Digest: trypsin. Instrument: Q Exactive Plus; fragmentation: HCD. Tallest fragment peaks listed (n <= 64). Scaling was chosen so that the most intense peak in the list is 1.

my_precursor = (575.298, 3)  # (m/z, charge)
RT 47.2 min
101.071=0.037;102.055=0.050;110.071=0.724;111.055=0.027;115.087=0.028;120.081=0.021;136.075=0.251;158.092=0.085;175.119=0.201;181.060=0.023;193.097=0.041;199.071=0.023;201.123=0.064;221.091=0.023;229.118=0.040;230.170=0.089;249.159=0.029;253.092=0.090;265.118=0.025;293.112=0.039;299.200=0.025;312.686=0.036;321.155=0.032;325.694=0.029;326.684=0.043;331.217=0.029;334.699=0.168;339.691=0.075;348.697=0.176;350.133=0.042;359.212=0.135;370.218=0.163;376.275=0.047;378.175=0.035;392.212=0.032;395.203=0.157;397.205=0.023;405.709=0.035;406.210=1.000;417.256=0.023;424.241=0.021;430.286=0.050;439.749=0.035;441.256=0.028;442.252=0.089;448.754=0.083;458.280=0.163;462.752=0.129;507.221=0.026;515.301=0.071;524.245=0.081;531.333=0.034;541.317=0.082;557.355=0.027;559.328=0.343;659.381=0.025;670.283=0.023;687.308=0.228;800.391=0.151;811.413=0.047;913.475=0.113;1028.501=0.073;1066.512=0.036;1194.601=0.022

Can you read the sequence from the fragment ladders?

Given a precursor m/z of 575.298 and a charge of 3+, the neutral mass equals 1722.872 Da.

The y-ion series, read from the C-terminus, with a start of 19.018 (water plus a proton):
y1 175.119: +156.101 = R
y3 395.203: +220.084 = a gap consistent with G + Y
y4 524.245: +129.042 = E
y5 687.308: +163.063 = Y
y6 800.391: +113.083 = L/I
y7 913.475: +113.084 = L/I
y8 1028.501: +115.026 = D
Last y ion to whole peptide (MH+): 695.38 = unidentified residues

Take a proton (1.007) as the start and read the b series from the N-terminus:
b1 359.212: +358.205 = E with the terminal +229.16
b2 458.280: +99.068 = V
b3 559.328: +101.048 = T
b5 811.413: +252.085 = a gap consistent with D + H

Joining the ladders at b 559.328 and y 1028.501: 137.06 = H

Putting the steps together: [+229.1629]-EVTHDLLYE<gap 220.084>R. This is not a full sequence. Mass does not tell L from I, so L stands for either.

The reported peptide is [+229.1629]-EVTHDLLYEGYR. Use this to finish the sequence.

220.084 = GY (calculated 220.085)
The peptide's calculated mass is 1722.878 Da.

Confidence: high
What each peak is: 406.210 (b5++), 110.071 (Imm-H), 559.328 (b3), 136.075 (Imm-Y), 687.308 (y5), 175.119 (y1), 348.697 (b4++), 458.280 (b2), 395.203 (y3), 800.391 (y6), 359.212 (b1), 462.752 (b6++), 913.475 (y7), 253.092 (int(HD)), 230.170 (intact tag), 158.092 (y1-NH3), 541.317 (b3-H2O), 524.245 (y4), 339.691 (b4-H2O++), 1028.501 (y8), 201.123 (int(VT)), 430.286 (a2), 102.055 (Imm-E), 811.413 (b5), 350.133 (int(YEG)), 193.097 (int(GY-CO)), 229.118 (int(DL)), 293.112 (int(YE)), 378.175 (y3-NH3), 531.333 (a3), 321.155 (y2-NH3), 331.217 (a1), 507.221 (y4-NH3), 265.118 (int(YE-CO)), 397.205 (b5-H2O++), 670.283 (y5-NH3), 221.091 (int(GY))